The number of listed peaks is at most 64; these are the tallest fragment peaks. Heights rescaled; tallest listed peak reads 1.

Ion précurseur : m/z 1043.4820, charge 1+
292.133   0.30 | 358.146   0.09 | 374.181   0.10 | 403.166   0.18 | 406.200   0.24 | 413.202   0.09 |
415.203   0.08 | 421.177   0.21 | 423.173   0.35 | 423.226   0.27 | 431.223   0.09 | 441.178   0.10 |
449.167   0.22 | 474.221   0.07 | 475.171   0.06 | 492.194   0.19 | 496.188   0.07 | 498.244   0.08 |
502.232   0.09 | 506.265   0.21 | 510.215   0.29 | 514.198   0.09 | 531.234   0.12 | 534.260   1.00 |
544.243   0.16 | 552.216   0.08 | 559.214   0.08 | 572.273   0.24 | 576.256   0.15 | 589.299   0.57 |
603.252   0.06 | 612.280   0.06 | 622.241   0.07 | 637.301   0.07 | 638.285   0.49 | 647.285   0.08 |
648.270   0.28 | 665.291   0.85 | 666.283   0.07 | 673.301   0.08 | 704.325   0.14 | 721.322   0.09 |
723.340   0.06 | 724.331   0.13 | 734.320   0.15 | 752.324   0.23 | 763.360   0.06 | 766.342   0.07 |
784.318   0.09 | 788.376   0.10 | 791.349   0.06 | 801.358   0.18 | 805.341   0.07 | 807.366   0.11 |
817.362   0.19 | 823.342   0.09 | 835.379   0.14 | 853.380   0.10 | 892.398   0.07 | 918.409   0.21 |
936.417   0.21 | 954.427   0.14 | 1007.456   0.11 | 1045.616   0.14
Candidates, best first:
1) LEYQMSTTA: 99%
Chemical formula: C44H70N10O17S
Theoretical neutral mass: 1042.4641 Da
Mass error: +10.2 ppm
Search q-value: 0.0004
Peak annotations: {"b4": 534.260, "b5": 665.291, "y6": 638.285, "internal YQM": 423.173, "internal YQ": 292.133, "y5": 510.215, "b5-NH3": 648.270, "b3": 406.200, "b6": 752.324, "internal EYQ": 421.177, "b8-H2O": 936.417, "a4": 506.265, "y7": 801.358, "internal EYQ-H2O": 403.166, "b6-H2O": 734.320, "b8": 954.427, "b7-H2O": 835.379, "a6": 724.331, "b7": 853.380, "y7-NH3": 784.318, "internal EYQM": 552.216, "b5-H2O": 647.285, "a5": 637.301, "b5 isotope": 666.283}

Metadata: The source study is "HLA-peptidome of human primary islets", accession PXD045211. This sample is of Homo sapiens origin. Conditions of this sample: material: pancreatic islets; clinical group: non-diabetic donor; treatment: none (untreated); extract: HLA class I-bound peptides (W6/32 immunoprecipitation). Digestion protocol: none (no protease). Instrument for these spectra: timsTOF SCP.